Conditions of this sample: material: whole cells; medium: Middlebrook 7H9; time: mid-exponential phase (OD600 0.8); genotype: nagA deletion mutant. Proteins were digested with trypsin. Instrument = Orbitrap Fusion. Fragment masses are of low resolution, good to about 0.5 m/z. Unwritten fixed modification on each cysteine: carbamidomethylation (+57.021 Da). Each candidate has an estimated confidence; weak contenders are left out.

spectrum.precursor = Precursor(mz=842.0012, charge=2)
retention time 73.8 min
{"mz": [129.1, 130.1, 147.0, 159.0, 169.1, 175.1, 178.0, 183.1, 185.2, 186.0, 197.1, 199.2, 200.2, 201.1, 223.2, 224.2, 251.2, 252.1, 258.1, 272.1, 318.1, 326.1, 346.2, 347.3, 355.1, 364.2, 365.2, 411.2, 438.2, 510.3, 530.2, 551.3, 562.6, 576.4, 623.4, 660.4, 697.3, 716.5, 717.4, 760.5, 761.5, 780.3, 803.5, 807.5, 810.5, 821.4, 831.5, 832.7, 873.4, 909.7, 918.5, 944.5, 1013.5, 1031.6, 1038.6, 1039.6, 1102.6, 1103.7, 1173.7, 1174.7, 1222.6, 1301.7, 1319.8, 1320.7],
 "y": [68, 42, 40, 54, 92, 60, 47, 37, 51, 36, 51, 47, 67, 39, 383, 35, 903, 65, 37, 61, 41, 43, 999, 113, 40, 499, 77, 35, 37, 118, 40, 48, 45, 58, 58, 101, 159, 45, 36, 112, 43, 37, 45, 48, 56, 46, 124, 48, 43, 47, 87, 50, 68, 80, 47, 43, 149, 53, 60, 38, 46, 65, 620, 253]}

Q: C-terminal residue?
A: K, that is, lysine.

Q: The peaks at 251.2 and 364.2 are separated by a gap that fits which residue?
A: The match is leucine or isoleucine (L/I): gap 113.0, residue mass 113.1.

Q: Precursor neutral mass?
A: Take the m/z, subtract 1.00728, multiply what remains by 2, and you get 1681.988 Da.

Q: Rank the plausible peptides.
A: HLIPALEVLHASLAAK
Est. probability: 0.99

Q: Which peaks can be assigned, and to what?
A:
129.1  y1-H2O
147.0  y1
200.2  y2-H2O
223.2  a2
251.2  b2
272.1  y3-NH3
346.2  b3-H2O
364.2  b3
365.2  b3 isotope
576.4  y11 2+
660.4  y13 2+
697.3  y7
810.5  y8
873.4  b8
909.7  y9
1038.6  y10
1222.6  y12
1301.7  y13-H2O
1319.8  y13
1320.7  y13 isotope

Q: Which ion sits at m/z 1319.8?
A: m/z 1319.8 is due to y13, that is, the last 13 residues (PALEVLHASLAAK), charge 1+.